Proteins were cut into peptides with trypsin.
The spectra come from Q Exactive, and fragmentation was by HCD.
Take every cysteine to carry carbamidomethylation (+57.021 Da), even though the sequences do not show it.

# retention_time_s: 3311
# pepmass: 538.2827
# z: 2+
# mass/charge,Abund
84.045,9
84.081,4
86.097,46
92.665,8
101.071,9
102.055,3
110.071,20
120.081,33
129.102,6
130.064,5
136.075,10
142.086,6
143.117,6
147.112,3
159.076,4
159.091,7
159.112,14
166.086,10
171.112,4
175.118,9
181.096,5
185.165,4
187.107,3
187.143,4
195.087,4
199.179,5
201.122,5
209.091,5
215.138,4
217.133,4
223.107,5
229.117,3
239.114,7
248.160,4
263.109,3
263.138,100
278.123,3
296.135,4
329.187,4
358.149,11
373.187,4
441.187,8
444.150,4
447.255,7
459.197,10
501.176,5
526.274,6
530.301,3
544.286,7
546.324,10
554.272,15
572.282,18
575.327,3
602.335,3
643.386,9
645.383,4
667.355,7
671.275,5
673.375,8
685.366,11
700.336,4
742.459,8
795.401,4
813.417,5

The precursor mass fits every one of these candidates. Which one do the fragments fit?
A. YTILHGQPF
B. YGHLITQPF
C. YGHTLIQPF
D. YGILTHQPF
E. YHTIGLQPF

YGHTLIQPF, candidate C.

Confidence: very high
Identified fragments: imm(Q-NH3) 84.045; imm(L/I) 86.097; imm(Q) 101.071; imm(H) 110.071; imm(F) 120.081; imm(Y) 136.075; y1 166.086; int(TL-CO) 187.143; int(GH) 195.087; int(TL) 215.138; int(HT) 239.114; y2 263.138; int(GHT-H2O) 278.123; int(GHT) 296.135; b3 358.149; y3-H2O 373.187; b4-H2O 441.187; b4 459.197; a5 544.286; b5-H2O 554.272; b5 572.282; b6-H2O 667.355; b6 685.366; b7 813.417